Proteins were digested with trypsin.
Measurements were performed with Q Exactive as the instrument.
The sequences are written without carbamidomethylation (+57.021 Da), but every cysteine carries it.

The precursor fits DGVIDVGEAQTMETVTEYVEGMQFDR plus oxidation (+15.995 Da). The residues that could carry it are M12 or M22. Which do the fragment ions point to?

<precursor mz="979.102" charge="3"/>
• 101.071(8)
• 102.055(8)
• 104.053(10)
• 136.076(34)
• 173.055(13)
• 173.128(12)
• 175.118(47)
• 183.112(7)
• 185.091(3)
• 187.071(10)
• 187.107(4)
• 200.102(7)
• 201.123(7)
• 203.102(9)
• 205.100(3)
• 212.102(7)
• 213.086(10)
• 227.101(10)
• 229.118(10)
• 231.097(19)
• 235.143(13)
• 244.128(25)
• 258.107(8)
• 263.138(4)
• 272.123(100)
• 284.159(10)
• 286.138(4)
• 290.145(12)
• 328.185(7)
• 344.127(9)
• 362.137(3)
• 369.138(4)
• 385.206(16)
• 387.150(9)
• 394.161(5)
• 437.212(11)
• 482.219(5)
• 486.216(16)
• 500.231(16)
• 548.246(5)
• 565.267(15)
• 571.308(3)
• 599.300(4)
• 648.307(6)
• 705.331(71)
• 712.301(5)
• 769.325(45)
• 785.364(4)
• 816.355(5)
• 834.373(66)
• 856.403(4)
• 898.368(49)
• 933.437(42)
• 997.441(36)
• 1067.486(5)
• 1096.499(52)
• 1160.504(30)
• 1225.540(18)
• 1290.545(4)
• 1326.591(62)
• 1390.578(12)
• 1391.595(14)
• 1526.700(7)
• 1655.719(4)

The modification resides on M22; written in full, DGVIDVGEAQTMETVTEYVEGM[+15.9949]QFDR. The observation of y6 at 769.325, y7 at 898.368 and y8 at 997.441 is consistent with M22 and inconsistent with M12.

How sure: 99%
Peak labels:
101.071  Q immonium
102.055  E immonium
104.053  M immonium
136.076  Y immonium
173.055  b2
173.128  internal TV-CO
175.118  y1
183.112  internal TV-H2O
187.071  internal GE
200.102  internal AQ
201.123  internal TV
203.102  internal ET-CO
213.086  internal ET-H2O
229.118  internal ID
231.097  internal ET
235.143  internal YV-CO
244.128  a3
258.107  internal GEA
263.138  internal YV
272.123  b3
286.138  internal VGE
290.145  y2
328.185  internal VID
344.127  internal TME-H2O
362.137  internal TME
385.206  b4
394.161  internal TEY
437.212  y3
482.219  b5-H2O
500.231  b5
548.246  y4-NH3
565.267  y4
571.308  a6
599.300  b6
648.307  y5-CH4SO
705.331  y6-CH4SO
712.301  y5
769.325  y6
785.364  b8
834.373  y7-CH4SO
856.403  b9
898.368  y7
933.437  y8-CH4SO
997.441  y8
1067.486  b11-H2O
1096.499  y9-CH4SO
1160.504  y9
1225.540  y10-CH4SO
1326.591  y11-CH4SO
1390.578  y11
1526.700  y13-CH4SO